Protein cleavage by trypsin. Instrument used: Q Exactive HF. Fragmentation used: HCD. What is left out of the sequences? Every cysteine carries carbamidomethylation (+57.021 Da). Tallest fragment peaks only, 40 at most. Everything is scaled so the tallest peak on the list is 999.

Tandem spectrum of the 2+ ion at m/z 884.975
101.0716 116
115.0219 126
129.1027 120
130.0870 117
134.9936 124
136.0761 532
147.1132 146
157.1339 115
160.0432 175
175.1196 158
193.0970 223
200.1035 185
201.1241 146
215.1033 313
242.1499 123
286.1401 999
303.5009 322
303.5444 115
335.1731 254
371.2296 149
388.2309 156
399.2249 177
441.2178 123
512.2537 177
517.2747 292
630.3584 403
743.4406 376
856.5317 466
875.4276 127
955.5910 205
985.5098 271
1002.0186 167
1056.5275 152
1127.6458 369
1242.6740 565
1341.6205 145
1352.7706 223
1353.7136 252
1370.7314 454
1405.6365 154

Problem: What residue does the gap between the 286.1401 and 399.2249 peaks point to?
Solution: Measured gap 113.0848 versus residue mass 113.0841: a match to leucine or isoleucine (L/I).

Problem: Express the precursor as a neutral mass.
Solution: 1767.935 Da. Working: subtract the proton mass 1.00728 from the m/z, then multiply by 2.

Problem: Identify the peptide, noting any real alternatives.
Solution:
1. VDALQN[Deamidated]GDVLLLENVR [99%]

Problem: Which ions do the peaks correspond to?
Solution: 286.1401: b3 | 1242.6740: y11 | 856.5317: y7 | 1370.7314: y12 | 630.3584: y5 | 743.4406: y6 | 1127.6458: y10 | 215.1033: b2 | 517.2747: y4 | 1353.7136: y12-NH3 | 955.5910: y8 | 399.2249: b4 | 175.1196: y1 | 388.2309: y3 | 371.2296: a4 | 242.1499: int(LQ) | 101.0716: Imm-Q

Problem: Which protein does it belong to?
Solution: Phosphoglycerate kinase (pgk, A0ABT6TPL5, Cohnella hashimotonis), residues 103 to 118.

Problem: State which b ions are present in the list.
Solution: b2, b3 and b4.

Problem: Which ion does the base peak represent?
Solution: At m/z 286.1401: b3, corresponding to the first 3 residues (VDA), charge 1+.

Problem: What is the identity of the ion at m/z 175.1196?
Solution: You are looking at y1 at m/z 175.1196, which corresponds to the last residue (R), charge 1+.